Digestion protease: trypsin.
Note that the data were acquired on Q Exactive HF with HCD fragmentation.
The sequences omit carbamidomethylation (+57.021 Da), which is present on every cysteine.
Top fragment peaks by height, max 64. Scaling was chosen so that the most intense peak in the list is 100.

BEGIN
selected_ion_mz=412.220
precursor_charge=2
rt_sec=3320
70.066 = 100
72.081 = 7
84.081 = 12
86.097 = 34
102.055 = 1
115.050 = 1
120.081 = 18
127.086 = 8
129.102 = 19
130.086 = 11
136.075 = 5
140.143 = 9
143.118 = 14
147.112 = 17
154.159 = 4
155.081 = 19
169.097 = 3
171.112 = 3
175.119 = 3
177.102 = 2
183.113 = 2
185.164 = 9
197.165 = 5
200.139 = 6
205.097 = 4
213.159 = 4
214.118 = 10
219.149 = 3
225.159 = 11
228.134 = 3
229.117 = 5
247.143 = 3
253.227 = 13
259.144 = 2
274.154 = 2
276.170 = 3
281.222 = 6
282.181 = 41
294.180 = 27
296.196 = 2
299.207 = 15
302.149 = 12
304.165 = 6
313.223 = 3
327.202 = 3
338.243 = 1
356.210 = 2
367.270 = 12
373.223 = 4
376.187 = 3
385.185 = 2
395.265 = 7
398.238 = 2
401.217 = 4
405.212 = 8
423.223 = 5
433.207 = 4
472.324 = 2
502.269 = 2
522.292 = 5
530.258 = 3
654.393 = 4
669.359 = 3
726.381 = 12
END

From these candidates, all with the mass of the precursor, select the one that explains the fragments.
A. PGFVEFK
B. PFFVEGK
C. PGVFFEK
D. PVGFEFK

A
b and y ions with a match: 10 for A, 2 for B, 6 for C and 6 for D.

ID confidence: high
Ions assigned: Imm-P at 70.07, Imm-V at 72.08, Imm-K-NH3 at 84.08, Imm-E at 102.06, Imm-F at 120.08, a2 at 127.09, y1-H2O at 129.10, y1-NH3 at 130.09, y1 at 147.11, b2 at 155.08, int. GF-CO at 177.10, int. GF at 205.10, int. FV-CO at 219.15, int. VE at 229.12, int. FV at 247.14, a3 at 274.15, y2-H2O at 276.17, y2 at 294.18, b3 at 302.15, int. GFV at 304.17, a4 at 373.22, int. FVE at 376.19, b4 at 401.22, y3-H2O at 405.21, y3 at 423.22, int. GFVE at 433.21, a5 at 502.27, y4 at 522.29, b5 at 530.26, y5 at 669.36, y6 at 726.38